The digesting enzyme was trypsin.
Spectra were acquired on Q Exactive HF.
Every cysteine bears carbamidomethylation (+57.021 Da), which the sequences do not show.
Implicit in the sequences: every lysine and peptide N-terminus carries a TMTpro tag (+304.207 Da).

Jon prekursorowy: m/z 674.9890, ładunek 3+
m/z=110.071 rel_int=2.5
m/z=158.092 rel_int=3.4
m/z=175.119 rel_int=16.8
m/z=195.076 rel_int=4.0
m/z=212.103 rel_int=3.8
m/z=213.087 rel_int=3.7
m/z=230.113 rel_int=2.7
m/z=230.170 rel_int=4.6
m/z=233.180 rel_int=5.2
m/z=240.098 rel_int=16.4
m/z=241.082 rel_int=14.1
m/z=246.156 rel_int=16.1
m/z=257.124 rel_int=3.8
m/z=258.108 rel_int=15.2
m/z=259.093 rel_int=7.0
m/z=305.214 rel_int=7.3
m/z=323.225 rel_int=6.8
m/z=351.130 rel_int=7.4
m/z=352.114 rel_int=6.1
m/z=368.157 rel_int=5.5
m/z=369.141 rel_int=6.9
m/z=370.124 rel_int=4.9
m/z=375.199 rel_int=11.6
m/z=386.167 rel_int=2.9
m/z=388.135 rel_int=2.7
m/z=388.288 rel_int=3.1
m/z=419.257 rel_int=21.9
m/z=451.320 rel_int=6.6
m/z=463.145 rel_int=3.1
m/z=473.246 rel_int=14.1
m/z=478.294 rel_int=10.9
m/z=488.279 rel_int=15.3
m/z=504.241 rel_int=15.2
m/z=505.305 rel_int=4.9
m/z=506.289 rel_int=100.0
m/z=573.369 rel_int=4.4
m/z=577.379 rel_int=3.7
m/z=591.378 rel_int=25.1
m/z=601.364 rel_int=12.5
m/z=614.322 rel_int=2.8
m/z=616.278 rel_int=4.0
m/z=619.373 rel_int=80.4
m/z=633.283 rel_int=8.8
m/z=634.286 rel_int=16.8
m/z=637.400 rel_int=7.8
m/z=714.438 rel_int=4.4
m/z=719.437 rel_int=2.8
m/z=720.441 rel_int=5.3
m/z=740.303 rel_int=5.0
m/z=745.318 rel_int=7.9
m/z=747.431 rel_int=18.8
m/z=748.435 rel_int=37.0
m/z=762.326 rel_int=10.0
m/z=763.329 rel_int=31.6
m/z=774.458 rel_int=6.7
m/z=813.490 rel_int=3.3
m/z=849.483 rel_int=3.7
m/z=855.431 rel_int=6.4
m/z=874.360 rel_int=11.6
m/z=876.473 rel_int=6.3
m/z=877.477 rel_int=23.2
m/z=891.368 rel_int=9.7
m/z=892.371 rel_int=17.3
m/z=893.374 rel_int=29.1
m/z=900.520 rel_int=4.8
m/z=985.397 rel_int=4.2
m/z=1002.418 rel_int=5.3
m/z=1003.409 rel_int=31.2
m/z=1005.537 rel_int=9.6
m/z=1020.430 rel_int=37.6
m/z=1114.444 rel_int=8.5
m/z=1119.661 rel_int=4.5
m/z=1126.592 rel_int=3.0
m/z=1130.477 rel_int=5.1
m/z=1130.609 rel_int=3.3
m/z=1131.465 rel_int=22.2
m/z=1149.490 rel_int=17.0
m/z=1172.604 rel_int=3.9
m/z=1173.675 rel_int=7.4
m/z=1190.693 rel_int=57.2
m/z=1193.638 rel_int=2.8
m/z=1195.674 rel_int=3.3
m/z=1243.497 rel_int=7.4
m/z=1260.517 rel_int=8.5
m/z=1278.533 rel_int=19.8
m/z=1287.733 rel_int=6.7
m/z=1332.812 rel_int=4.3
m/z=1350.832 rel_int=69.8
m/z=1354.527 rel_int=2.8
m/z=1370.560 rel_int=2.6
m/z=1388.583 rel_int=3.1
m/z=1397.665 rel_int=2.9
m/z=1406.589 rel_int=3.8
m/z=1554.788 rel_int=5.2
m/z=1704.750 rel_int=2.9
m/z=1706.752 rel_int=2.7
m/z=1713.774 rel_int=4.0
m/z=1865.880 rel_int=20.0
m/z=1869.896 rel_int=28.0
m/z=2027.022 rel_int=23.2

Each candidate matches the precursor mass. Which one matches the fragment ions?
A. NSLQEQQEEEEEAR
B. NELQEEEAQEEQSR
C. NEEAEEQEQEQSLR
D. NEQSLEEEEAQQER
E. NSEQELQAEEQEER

It's A: NSLQEQQEEEEEAR. A count of matched b and y ions gives 12 for A, 2 for B, 2 for C, 4 for D and 4 for E.

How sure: 99%
Peak assignments: 158.09 y1-NH3+, 175.12 y1+, 246.16 y2+, 305.21 tag ion, 368.16 QEQ-H2O internal, 370.12 EEE-H2O internal, 375.20 y3+, 386.17 QEQ internal, 388.14 EEE internal, 419.26 b1+, 478.29 a2+, 488.28 b2-H2O+, 504.24 y4+, 506.29 b2+, 591.38 a3+, 601.36 b3-H2O+, 619.37 b3+, 633.28 y5+, 719.44 a4+, 747.43 b4+, 762.33 y6+, 876.47 b5+, 891.37 y7+